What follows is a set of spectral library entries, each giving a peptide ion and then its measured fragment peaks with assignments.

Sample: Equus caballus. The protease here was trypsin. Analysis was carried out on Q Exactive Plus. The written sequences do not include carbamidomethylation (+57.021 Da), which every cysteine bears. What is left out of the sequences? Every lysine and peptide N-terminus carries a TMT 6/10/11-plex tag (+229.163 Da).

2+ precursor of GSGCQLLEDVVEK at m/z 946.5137
pico 101.100 intens. 4
pico 138.055 intens. 7
pico 175.156 intens. 4
pico 176.159 intens. 9
pico 188.159 intens. 11
pico 230.170 intens. 100 "cleaved tag"
pico 248.180 intens. 4
pico 259.197 intens. 5 "a(1)"
pico 287.191 intens. 14 "b(1)"
pico 346.229 intens. 7 "a(2)"
pico 374.223 intens. 13 "b(2)"
pico 376.275 intens. 56 "y(1)"
pico 431.246 intens. 9 "b(3)"
pico 505.317 intens. 35 "y(2)"
pico 563.281 intens. 11 "a(4)"
pico 591.274 intens. 15 "b(4)"
pico 604.386 intens. 23 "y(3)"
pico 608.299 intens. 7
pico 691.338 intens. 12 "a(5)"
pico 692.332 intens. 5
pico 703.454 intens. 36 "y(4)"
pico 719.333 intens. 37 "b(5)"
pico 804.422 intens. 13 "a(6)"
pico 818.482 intens. 15 "y(5)"
pico 832.418 intens. 35 "b(6)"
pico 917.519 intens. 4
pico 937.506 intens. 9 "parent-H2O^2"
pico 938.003 intens. 16 "parent-NH3^2"
pico 1060.608 intens. 16 "y(7)"
pico 1074.544 intens. 15 "b(8)"
pico 1173.707 intens. 8
pico 1189.570 intens. 48 "b(9)"
pico 1288.639 intens. 17 "b(10)"
pico 1387.711 intens. 12 "b(11)"
pico 1516.754 intens. 11 "b(12)"
pico 1518.778 intens. 6
pico 1662.859 intens. 5
pico 1716.878 intens. 4
pico 1733.892 intens. 25
pico 1734.893 intens. 34
Confidence: 99%

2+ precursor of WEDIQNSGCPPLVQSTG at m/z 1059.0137
pico 101.071 intens. 11 "imm Q"
pico 138.055 intens. 100
pico 144.065 intens. 15
pico 168.065 intens. 29
pico 183.149 intens. 21
pico 186.076 intens. 24
pico 195.112 intens. 12
pico 204.087 intens. 60
pico 211.143 intens. 14
pico 216.098 intens. 16
pico 228.133 intens. 15
pico 230.170 intens. 61 "cleaved tag"
pico 280.202 intens. 19
pico 308.196 intens. 43 "int(PPL)"
pico 366.139 intens. 11
pico 374.167 intens. 13 "y(4)-H2O"
pico 379.271 intens. 16
pico 400.274 intens. 13
pico 407.265 intens. 40 "int(PPLV)"
pico 416.251 intens. 9 "b(1)"
pico 529.315 intens. 12
pico 535.324 intens. 33 "int(PPLVQ)"
pico 545.288 intens. 9 "b(2)"
pico 660.321 intens. 66 "b(3)"
pico 773.401 intens. 33 "b(4)"
pico 798.436 intens. 50 "y(8)"
pico 874.433 intens. 22
pico 901.467 intens. 31 "b(5)"
pico 945.459 intens. 18
pico 1015.494 intens. 19 "b(6)"
pico 1102.526 intens. 15 "b(7)"
pico 1159.543 intens. 20 "b(8)"
pico 1176.552 intens. 11
pico 1228.561 intens. 20
pico 1274.568 intens. 12
pico 1291.585 intens. 37 "a(9)"
pico 1292.607 intens. 10
pico 1302.562 intens. 9 "b(9)-NH3"
pico 1319.585 intens. 67 "b(9)"
pico 1320.608 intens. 35
Confidence: 99%

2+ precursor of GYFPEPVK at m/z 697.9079
pico 102.055 intens. 6 "imm E"
pico 110.072 intens. 27
pico 120.081 intens. 14 "imm F"
pico 133.043 intens. 6
pico 136.076 intens. 26 "imm Y"
pico 138.055 intens. 6
pico 158.092 intens. 4
pico 173.149 intens. 9
pico 175.118 intens. 8
pico 186.153 intens. 6
pico 188.160 intens. 5
pico 199.108 intens. 6 "int(PE-CO)"
pico 204.087 intens. 7
pico 213.124 intens. 5
pico 227.102 intens. 7 "int(PE)"
pico 230.170 intens. 100 "cleaved tag"
pico 248.180 intens. 8
pico 287.191 intens. 14 "b(1)"
pico 315.258 intens. 11
pico 329.238 intens. 5
pico 343.255 intens. 17
pico 359.195 intens. 6
pico 376.275 intens. 34 "y(1)"
pico 422.259 intens. 15 "a(2)"
pico 430.287 intens. 5
pico 450.254 intens. 24 "b(2)"
pico 543.370 intens. 7
pico 569.329 intens. 13 "a(3)"
pico 572.397 intens. 28 "y(3)"
pico 587.324 intens. 4
pico 597.322 intens. 21 "b(3)"
pico 773.389 intens. 6
pico 798.489 intens. 18 "y(5)"
pico 823.424 intens. 9 "b(5)"
pico 945.559 intens. 6 "y(6)"
pico 1236.670 intens. 5
pico 1237.686 intens. 8
pico 1238.670 intens. 5
pico 1239.690 intens. 12
pico 1241.676 intens. 4
Confidence: 98%

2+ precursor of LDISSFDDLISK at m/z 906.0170
pico 103.039 intens. 17
pico 110.072 intens. 12
pico 113.060 intens. 9
pico 120.081 intens. 23 "imm F"
pico 133.086 intens. 17
pico 136.076 intens. 12
pico 138.055 intens. 44
pico 168.065 intens. 13
pico 171.065 intens. 10
pico 176.159 intens. 7
pico 186.076 intens. 8
pico 186.153 intens. 7
pico 195.123 intens. 8
pico 201.124 intens. 8 "int(IS)"
pico 204.085 intens. 31
pico 211.061 intens. 10
pico 212.103 intens. 10
pico 230.170 intens. 100 "cleaved tag"
pico 248.180 intens. 8
pico 315.258 intens. 16 "a(1)"
pico 325.093 intens. 12
pico 343.254 intens. 31 "b(1)"
pico 344.157 intens. 8
pico 376.274 intens. 23 "y(1)"
pico 413.142 intens. 7
pico 458.281 intens. 54 "b(2)"
pico 463.308 intens. 33 "y(2)"
pico 571.366 intens. 15 "b(3)"
pico 576.393 intens. 10 "y(3)"
pico 658.393 intens. 9 "b(4)"
pico 689.477 intens. 20 "y(4)"
pico 745.427 intens. 8 "b(5)"
pico 804.504 intens. 14 "y(5)"
pico 897.005 intens. 15 "parent-H2O^2"
pico 1007.520 intens. 9 "b(7)"
pico 1122.552 intens. 27 "b(8)"
pico 1235.633 intens. 11 "b(9)"
pico 1240.657 intens. 9 "y(9)"
pico 1353.734 intens. 7 "y(10)"
pico 1653.868 intens. 13
Confidence: 99%